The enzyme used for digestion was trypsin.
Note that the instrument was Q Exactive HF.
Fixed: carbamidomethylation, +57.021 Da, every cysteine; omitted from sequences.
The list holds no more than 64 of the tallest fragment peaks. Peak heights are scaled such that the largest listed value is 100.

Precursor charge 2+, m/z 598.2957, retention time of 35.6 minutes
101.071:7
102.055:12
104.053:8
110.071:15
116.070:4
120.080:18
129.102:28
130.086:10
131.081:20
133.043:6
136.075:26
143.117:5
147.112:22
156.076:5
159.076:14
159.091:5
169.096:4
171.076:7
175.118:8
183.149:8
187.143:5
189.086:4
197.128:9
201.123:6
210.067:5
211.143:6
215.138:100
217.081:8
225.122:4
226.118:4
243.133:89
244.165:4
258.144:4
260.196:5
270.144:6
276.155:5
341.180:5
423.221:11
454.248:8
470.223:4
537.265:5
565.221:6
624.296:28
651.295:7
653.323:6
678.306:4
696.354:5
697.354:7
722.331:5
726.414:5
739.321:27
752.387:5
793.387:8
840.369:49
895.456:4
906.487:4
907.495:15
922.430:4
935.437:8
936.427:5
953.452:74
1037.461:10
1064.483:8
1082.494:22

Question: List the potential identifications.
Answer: {"IELTDSNFEK": 0.99}

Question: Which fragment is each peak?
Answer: [(147.112, "y1"), (276.155, "y2"), (423.221, "y3"), (537.265, "y4"), (624.296, "y5"), (739.321, "y6"), (840.369, "y7"), (953.452, "y8"), (1082.494, "y9"), (243.133, "b2"), (129.102, "y1-H2O"), (130.086, "y1-NH3"), (258.144, "y2-H2O"), (935.437, "y8-H2O"), (936.427, "y8-NH3"), (1064.483, "y9-H2O"), (225.122, "b2-H2O"), (215.138, "a2"), (189.086, "int. TD-CO"), (217.081, "int. TD"), (102.055, "E immonium"), (120.080, "F immonium")]

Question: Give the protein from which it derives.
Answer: protein disulfide-isomerase (LOC116298807, A0A6P8I3T1, Actinia tenebrosa), residues 160 to 169.

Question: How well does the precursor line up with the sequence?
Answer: Since the calculated m/z is 598.2957, the error works out to 0.0 ppm.

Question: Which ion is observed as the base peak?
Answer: The m/z 215.138 peak is a2, meaning the first 2 residues (IE), charge 1+, minus CO.